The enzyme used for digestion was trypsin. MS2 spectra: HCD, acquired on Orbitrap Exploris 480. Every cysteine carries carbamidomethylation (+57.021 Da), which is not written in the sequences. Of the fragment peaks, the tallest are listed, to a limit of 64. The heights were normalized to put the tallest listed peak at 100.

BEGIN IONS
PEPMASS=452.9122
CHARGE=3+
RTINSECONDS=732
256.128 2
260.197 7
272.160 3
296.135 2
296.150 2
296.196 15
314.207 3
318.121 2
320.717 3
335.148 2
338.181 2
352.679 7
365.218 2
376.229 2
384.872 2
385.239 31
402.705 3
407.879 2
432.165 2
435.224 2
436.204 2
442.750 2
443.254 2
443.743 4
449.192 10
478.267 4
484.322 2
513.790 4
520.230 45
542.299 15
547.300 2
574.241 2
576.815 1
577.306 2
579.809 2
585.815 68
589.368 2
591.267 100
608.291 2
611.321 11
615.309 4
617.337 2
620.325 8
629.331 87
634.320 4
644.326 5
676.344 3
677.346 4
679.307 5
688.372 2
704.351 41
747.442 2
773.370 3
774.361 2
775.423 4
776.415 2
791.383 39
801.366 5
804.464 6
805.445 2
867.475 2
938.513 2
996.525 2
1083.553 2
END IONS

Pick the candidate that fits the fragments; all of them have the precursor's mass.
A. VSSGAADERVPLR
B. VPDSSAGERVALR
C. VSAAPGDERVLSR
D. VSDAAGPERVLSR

A

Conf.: very strong
Ions assigned: y4 484.322 | y5^2 320.717 | y6^2 385.239 | y7^2 442.750 | y8^2 478.267 | y9^2 513.790 | y10^2 542.299 | y11^2 585.815 | y12^2 629.331 | y6-18^2 376.229 | y7-17 867.475 | y8-17 938.513 | y11-18^2 576.815 | y11-17^2 577.306 | y12-18^2 620.325 | b3-18 256.128